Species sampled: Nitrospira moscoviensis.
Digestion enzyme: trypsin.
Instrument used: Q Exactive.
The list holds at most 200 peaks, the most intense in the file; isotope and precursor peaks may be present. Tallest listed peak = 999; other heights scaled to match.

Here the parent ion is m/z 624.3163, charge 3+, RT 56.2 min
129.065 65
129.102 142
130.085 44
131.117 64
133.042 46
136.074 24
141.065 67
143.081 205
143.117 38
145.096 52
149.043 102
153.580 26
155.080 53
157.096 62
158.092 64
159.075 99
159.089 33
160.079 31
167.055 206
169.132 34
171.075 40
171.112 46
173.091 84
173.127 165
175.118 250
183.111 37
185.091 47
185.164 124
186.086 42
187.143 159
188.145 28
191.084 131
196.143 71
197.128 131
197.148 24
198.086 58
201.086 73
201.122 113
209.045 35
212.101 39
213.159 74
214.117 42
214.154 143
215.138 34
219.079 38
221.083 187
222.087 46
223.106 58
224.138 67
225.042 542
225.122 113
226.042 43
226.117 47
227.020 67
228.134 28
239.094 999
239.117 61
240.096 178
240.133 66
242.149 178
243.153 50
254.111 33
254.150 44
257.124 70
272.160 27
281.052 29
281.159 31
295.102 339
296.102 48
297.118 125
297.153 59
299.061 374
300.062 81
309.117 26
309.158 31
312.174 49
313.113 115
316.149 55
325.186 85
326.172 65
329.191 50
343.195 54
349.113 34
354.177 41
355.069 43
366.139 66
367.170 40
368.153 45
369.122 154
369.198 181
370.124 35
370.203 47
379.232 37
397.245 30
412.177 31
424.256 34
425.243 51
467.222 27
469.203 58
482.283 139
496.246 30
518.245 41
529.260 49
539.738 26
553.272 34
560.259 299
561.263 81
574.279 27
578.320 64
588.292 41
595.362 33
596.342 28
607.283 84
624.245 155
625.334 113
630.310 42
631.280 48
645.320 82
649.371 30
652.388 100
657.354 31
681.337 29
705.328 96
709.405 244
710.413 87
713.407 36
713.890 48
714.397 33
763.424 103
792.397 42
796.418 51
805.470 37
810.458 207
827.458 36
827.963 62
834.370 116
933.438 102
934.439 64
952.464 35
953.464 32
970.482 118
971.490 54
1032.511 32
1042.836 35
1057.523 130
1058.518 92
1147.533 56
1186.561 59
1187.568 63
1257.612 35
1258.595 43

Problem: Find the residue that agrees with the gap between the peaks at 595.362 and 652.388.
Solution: The gap is 57.026, which matches glycine (G), residue mass 57.021.

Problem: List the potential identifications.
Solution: QLTVATAESC[Carbamidomethyl]TGGLIGHR
Confidence: near certain, 99%
Close rivals: none

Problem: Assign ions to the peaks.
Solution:
175.118 y1
709.405 y7
810.458 y8
369.198 y3
242.149 b2
214.154 a2
482.283 y4
1057.523 y10
970.482 y9
225.122 b2-NH3
652.388 y6
1058.518 y10+i
710.413 y7+i
325.186 b3-H2O
224.138 b2-H2O
326.172 b3-NH3
158.092 y1-NH3
1187.568 y11+i
1186.561 y11
343.195 b3
971.490 y9+i
425.243 b4-NH3
796.418 b8-H2O
243.153 b2+i
529.260 y10²⁺
312.174 y2
370.203 y3+i
133.042 imm. C(cam)
254.150 internal TVA-H2O
952.464 y9-H2O
1257.612 y12
424.256 b4-H2O
595.362 y5
953.464 y9-H2O+i
596.342 b6-H2O
228.134 internal GGL
272.160 internal TVA